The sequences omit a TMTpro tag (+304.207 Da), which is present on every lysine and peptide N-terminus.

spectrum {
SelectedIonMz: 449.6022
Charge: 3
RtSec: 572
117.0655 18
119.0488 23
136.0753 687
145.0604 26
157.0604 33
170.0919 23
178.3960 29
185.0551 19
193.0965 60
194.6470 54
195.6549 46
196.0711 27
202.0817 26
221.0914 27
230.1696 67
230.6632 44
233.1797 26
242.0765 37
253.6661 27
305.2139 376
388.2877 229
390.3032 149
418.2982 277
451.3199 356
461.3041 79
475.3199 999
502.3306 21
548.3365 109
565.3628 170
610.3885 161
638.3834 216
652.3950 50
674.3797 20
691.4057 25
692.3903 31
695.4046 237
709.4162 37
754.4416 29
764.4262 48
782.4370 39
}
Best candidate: IGYGSNK
Certainty: 99%
Formula: C48[13C]14H101N11[15N]4O17
Calculated monoisotopic mass: 1345.7851 Da
Precursor mass error: -0.2 ppm
Explained intensity: 84%
Cleavages seen: 6 of 6
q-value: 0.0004
Taxon: Saccharomyces cerevisiae
Measured neutral mass: 1345.785 Da
Residues the ladder does not order: none
Labelled peaks:
* 475.3199 = b2+
* 136.0753 = Y immonium
* 305.2139 = intact tag
* 451.3199 = y1+
* 418.2982 = b1+
* 695.4046 = b4+
* 638.3834 = b3+
* 565.3628 = y2+
* 610.3885 = a3+
* 390.3032 = a1+
* 548.3365 = y2-NH3+
* 193.0965 = int. GY-CO
* 652.3950 = y3+
* 764.4262 = b5-H2O+
* 782.4370 = b5+
* 709.4162 = y4+
* 692.3903 = y4-NH3+
* 754.4416 = a5+
* 221.0914 = int. GY
* 145.0604 = int. GS
* 202.0817 = int. SN
* 691.4057 = y4-H2O+
* 117.0655 = int. GS-CO

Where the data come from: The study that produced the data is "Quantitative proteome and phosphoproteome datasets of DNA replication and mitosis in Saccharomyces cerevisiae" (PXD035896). Origin (species): Saccharomyces cerevisiae. Sample details: strain: W303; material: cells; genotype: wild type; medium: YEPD (yeast extract, peptone, glucose); method: TMT isobaric labelling. enzyme=trypsin. The spectra were recorded with HCD fragmentation.